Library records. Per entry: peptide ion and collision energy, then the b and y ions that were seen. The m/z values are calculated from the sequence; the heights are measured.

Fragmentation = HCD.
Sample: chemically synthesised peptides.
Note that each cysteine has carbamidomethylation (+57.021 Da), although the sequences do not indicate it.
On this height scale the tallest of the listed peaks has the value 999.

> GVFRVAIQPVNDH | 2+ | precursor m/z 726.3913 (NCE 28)
156.08 719 y1
271.10 310 y2
372.23 10 b7++
385.15 420 y3
436.26 60 b8++
460.27 60 b4
484.22 40 y4
484.79 40 b9++
534.32 10 b10++
559.34 40 b5
574.81 10 y10++
581.27 889 y5
630.37 100 b6
648.35 60 y11++
648.86 40 b12++
743.46 360 b7
822.41 50 y7
871.51 999 b8
893.45 40 y8
968.57 20 b9
992.52 30 y9
1067.64 280 b10
1181.68 180 b11
1295.69 20 y11
1296.71 420 b12

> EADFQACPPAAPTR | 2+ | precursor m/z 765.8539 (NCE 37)
175.12 50 y1
201.09 30 b2
316.11 100 b3
355.20 50 y7++
373.22 160 y3
444.26 90 y4
463.18 20 b4
515.29 30 y5
591.24 20 b5
612.35 150 y6
662.28 30 b6
709.40 999 y7
869.43 420 y8
940.47 519 y9
1068.53 170 y10
1215.59 30 y11
1330.62 20 y12

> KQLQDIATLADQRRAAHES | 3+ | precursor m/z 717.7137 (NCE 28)
257.16 58 b2
370.24 46 b3
477.75 383 y8++
613.33 35 b5
677.84 46 y12++
713.36 128 y13++
769.91 244 y14++
797.45 12 b7
827.42 267 y15++
891.45 383 y16++
947.99 999 y17++
954.49 35 y8
1012.02 534 y18++
1197.65 46 b11

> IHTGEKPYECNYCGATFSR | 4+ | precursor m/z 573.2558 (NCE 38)
175.12 330 y1
251.15 769 b2
262.15 180 y2
352.20 120 b3
409.22 340 y3
510.27 729 y4
528.26 100 b9++
538.26 100 b5
581.30 220 y5
608.28 90 b10++
638.33 999 y6
666.36 20 b6
798.36 320 y7